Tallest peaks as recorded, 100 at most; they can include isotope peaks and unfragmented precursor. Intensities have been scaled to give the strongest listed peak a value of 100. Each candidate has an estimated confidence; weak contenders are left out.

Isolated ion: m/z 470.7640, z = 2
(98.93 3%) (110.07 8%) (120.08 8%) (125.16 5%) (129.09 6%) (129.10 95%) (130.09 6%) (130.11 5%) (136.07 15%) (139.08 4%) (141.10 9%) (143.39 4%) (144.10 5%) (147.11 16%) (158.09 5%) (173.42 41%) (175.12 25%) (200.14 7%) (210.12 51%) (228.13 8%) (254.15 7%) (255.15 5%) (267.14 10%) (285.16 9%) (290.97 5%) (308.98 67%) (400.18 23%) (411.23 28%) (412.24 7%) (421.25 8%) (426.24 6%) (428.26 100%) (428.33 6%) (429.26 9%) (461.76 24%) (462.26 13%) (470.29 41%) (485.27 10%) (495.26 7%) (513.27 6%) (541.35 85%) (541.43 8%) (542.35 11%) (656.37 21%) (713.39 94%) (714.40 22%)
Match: [Formyl]-AKGDIPGVR [90%]
Mods: formylation on the N-terminus; Share of listed intensity explained: 62%; Backbone bonds with an ion: 6 of 8; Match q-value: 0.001; Protein match: Small ribosomal subunit protein uS12A (RPS23A, P0CX29); Residues: 113-121; Observed mass: 939.513 Da
Annotation: 158.09: y1-NH3 | 175.12: y1 | 200.14: a2 | 210.12: b2-H2O | 228.13: b2 | 254.15: PGV internal | 267.14: b3-H2O | 285.16: b3 | 400.18: b4 | 411.23: y4-NH3 | 412.24: y4-NH3 iso1 | 421.25: y8^2+ | 428.26: y4 | 429.26: y4 iso1 | 461.76: parent-H2O^2+ | 462.26: parent-H2O^2+ iso1 | 485.27: a5 | 495.26: b5-H2O | 513.27: b5 | 541.35: y5 | 542.35: y5 iso1 | 656.37: y6 | 713.39: y7 | 714.40: y7 iso1

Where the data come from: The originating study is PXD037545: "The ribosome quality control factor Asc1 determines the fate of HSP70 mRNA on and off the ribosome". The material is from Saccharomyces cerevisiae. The study asks how the ribosome quality control factor Asc1 controls the fate of HSP70 mRNA, and which proteins interact with Asc1. FLAG-tagged Asc1 was immunoprecipitated from yeast grown under heat shock or basal conditions and the co-purifying proteins were identified by LC-MS/MS. Only one heat-shock immunoprecipitation run is in this dataset. Asc1-3xFLAG yeast in YPD at 25°C, heat shocked 1 h at 42°C; glass-bead lysis; anti-FLAG M2 bead IP; in-gel trypsin digest; C18 nanoLC with 2-35% acetonitrile gradient; Orbitrap Fusion MS/MS. Recorded for this sample: strain: BY4741; material: cell lysate; genotype: Asc1-3xFLAG tagged; treatment: heat shock 42°C; time: 1 h; medium: YPD; extract: anti-FLAG immunoprecipitation. Proteolytic enzyme: trypsin. Mass spectrometer: Orbitrap Fusion.